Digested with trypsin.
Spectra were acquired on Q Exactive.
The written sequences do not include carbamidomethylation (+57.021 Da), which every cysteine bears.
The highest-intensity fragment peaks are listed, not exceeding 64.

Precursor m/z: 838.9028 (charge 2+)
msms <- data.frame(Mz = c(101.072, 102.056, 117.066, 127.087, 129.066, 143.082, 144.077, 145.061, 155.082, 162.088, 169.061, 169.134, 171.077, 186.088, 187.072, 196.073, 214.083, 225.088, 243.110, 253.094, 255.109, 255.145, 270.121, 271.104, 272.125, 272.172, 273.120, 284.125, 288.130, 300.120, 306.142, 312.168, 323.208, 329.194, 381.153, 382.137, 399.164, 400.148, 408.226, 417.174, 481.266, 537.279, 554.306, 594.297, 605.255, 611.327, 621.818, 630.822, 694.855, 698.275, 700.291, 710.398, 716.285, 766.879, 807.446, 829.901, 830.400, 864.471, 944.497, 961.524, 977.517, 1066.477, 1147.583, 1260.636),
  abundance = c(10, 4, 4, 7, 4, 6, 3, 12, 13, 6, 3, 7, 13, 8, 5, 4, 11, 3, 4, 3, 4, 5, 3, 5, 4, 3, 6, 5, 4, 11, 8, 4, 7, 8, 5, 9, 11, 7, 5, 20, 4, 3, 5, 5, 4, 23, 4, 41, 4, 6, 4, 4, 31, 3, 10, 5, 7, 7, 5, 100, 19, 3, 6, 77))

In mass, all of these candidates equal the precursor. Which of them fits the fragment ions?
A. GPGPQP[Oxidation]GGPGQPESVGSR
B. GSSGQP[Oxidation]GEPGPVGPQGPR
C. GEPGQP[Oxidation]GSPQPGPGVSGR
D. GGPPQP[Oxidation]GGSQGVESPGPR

Pick B, GSSGQP[Oxidation]GEPGPVGPQGPR. How many b and y ions match? 1 for A, 18 for B, 2 for C and 2 for D.

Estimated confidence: probable
Peak labels: 101.072 imm. Q | 102.056 imm. E | 117.066 a2 | 127.087 int(PG-28) | 143.082 int(P[Oxidation]G-28) | 145.061 b2 | 155.082 int(PG) | 169.061 int(GE-18) | 171.077 int(P[Oxidation]G) | 186.088 int(GQ) | 187.072 int(GE) | 214.083 b3-18 | 255.109 int(SGQ-18) | 255.145 y2-17 | 271.104 b4-18 | 272.172 y2 | 273.120 int(SGQ) | 284.125 int(GEP) | 300.120 int(P[Oxidation]GE) | 312.168 y3-17 | 329.194 y3 | 399.164 b5-18 | 400.148 b5-17 | 408.226 int(PGPVG) | 417.174 b5 | 481.266 y10^2 | 537.279 y5-17 | 554.306 y5 | 594.297 y6-17 | 611.327 y6 | 621.818 y13-18^2 | 630.822 y13^2 | 694.855 y14^2 | 698.275 b8-18 | 710.398 y7 | 716.285 b8 | 766.879 y16^2 | 807.446 y8 | 829.901 prec-18^2 | 830.400 prec-17^2 | 864.471 y9 | 944.497 y10-17 | 961.524 y10 | 1066.477 b12 | 1147.583 y12 | 1260.636 y13